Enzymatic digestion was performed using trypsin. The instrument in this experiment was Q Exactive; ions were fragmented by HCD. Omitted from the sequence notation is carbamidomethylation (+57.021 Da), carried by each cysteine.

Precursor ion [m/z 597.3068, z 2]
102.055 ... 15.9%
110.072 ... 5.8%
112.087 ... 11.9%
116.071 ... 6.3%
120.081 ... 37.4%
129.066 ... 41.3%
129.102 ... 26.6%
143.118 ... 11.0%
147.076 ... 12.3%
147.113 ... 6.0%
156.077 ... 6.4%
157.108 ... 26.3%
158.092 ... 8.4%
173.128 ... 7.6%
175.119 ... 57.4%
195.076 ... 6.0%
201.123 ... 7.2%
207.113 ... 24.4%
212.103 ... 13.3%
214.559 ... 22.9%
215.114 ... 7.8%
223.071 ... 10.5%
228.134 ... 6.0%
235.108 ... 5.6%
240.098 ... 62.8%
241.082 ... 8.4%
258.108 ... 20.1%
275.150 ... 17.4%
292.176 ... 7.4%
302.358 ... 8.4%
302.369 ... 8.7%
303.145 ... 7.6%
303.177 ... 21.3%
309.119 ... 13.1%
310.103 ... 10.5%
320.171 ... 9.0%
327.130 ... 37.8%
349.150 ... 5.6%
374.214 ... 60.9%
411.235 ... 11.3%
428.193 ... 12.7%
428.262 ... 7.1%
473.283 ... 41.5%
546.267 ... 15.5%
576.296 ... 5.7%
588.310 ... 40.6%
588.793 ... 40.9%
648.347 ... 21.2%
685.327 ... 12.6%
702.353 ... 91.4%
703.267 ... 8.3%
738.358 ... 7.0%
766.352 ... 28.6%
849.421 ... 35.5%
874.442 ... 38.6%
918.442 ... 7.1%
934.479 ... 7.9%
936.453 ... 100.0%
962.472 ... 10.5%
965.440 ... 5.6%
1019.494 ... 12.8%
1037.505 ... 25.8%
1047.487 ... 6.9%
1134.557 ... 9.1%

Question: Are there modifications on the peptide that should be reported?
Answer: No modification to report.

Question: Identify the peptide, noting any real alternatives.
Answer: RYPEGYPVGR
ID confidence: 99%

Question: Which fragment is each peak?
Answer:
y(1): 175.119
precursor-NH3^2+: 588.793
y(8): 874.442
b(6): 766.352
y(1)-H2O: 157.108
y(9): 1037.505
y(6): 648.347
immonium E: 102.055
b(4): 546.267
b(9): 1019.494
immonium R-NH3: 112.087
y(4)-NH3: 411.235
b(8): 962.472
b(2): 320.171
y(1)-NH3: 158.092
a(8): 934.479
y(2)-NH3: 215.114
b(2)-NH3: 303.145
a(2): 292.176
y(4): 428.262
a(6): 738.358

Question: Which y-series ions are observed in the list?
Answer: y1, y4, y6, y8 and y9.

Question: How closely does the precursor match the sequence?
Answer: That is an error of +0.1 ppm, since the calculated m/z is 597.3067.